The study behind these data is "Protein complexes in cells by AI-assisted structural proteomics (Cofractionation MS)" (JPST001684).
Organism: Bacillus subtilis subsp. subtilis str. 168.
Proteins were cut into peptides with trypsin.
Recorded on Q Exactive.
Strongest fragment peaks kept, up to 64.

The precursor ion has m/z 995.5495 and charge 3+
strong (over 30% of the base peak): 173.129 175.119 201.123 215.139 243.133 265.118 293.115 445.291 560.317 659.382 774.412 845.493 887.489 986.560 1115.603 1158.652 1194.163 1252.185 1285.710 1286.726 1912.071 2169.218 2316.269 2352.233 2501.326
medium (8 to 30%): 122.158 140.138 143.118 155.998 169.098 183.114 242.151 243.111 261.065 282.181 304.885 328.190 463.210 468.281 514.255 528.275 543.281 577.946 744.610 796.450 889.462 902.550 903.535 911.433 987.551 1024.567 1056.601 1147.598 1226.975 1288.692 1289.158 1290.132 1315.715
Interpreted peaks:
175.12	y(1) +R
468.28	y(3) +RH
1912.07	y(16)
1056.60	y(18)²⁺ +SL
2169.22	y(19) +G
2316.27	y(20) +F
1158.65	y(20)²⁺
1194.16	y(21)²⁺ +A
2501.33	y(22) +N
243.13	b(2) +EL
215.14	a(2)
Call: ELIQNAFGSLSQSVLNTIFLLIDRHR
ID confidence: 90%
Modified residues: none | Monoisotopic mass: 2983.6243 Da | Error: +0.8 ppm | Share of listed intensity explained: 32% | Bonds covered: 9 of 25 | Protein's organism: Bacillus subtilis | Neutral mass: 2983.627 Da | Order not shown by the fragments: E1-L2, I3-Q4, S9-L10, S11-D23, R24-H25